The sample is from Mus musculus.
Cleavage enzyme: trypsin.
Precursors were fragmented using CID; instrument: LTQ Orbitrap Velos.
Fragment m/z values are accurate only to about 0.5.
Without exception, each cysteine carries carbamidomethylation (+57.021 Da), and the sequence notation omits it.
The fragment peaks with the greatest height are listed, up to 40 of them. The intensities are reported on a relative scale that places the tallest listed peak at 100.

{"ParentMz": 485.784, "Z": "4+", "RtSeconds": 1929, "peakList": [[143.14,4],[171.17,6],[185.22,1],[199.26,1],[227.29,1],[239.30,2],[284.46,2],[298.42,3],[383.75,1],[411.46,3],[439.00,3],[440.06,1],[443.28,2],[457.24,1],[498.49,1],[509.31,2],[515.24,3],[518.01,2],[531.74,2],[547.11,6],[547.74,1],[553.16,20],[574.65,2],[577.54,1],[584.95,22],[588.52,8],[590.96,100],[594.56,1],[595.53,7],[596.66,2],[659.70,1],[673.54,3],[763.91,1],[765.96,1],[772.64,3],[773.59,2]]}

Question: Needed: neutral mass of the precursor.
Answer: Multiplying (m/z − 1.00728) by 4 gives a neutral mass of 1939.107 Da.

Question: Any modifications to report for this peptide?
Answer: Yes. To be listed: a heavy SILAC label on R16.

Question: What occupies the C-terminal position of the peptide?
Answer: Arginine (R).

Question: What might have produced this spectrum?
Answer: GLLINFIHHNWPSLLR[Label:13C(6)15N(4)]
Confidence: almost certain, 99%

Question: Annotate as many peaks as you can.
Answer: [(411.46, "y3"), (595.53, "y5"), (772.64, "y12(2+)"), (553.16, "y13(3+)"), (590.96, "y14(3+)"), (171.17, "b2"), (284.46, "b3"), (673.54, "b11(2+)"), (584.95, "y14-H2O(3+) or y9(2+)"), (596.66, "y5+i")]